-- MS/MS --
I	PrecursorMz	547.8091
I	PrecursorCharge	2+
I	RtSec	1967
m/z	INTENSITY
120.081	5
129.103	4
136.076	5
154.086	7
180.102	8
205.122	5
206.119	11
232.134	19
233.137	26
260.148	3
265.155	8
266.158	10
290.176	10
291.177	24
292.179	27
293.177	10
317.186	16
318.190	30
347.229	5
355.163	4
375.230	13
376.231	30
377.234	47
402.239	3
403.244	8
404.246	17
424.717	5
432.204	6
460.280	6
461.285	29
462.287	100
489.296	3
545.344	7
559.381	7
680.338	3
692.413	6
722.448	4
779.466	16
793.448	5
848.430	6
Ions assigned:
  129.103 y1-H2O
  136.076 Imm-Y
  347.229 y3
  355.163 b4-H2O
  559.381 y5
  722.448 y6
  779.466 y7
Putative peptide: ESVGYLVTVK
Confidence in the match: high
Modifications: none; Molecular formula: C50H83N11O16; Precursor mass error: +1.6 ppm; Cleavages seen: 4 of 9; Measured neutral mass: 1093.604 Da; Residues whose order the peaks leave open: E1-V3, L6-V7, T8-K10

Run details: The protease here was trypsin. Instrument and fragmentation method: LTQ Orbitrap Elite, HCD.